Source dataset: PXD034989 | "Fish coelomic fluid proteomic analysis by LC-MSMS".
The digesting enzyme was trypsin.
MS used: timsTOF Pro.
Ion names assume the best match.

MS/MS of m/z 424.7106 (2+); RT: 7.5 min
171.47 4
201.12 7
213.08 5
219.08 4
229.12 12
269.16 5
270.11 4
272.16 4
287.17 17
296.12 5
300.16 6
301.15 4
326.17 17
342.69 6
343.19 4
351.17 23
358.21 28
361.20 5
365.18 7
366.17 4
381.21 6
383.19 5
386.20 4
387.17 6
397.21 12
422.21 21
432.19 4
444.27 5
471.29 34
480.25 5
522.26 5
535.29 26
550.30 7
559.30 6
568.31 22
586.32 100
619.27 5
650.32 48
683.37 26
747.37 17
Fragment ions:
351.17  y3 +M(+15.99)GK
422.21  y4 +A
535.29  y5 +L
650.32  y6 +D
747.37  y7 +P
287.17  y3-CH4SO
358.21  y4-CH4SO
471.29  y5-CH4SO
586.32  y6-CH4SO
683.37  y7-CH4SO
365.18  y7-H2O++
296.12  b3-H2O
300.16  int DLA
326.17  int PDL
397.21  int PDLA
Top candidate: TPDLAM(+15.99)GK (99%)
Modified residues: oxidation on M6
Chemical formula: C35H61N9O13S
Bonds covered: 5 of 7
Order taken from the database: M6-K8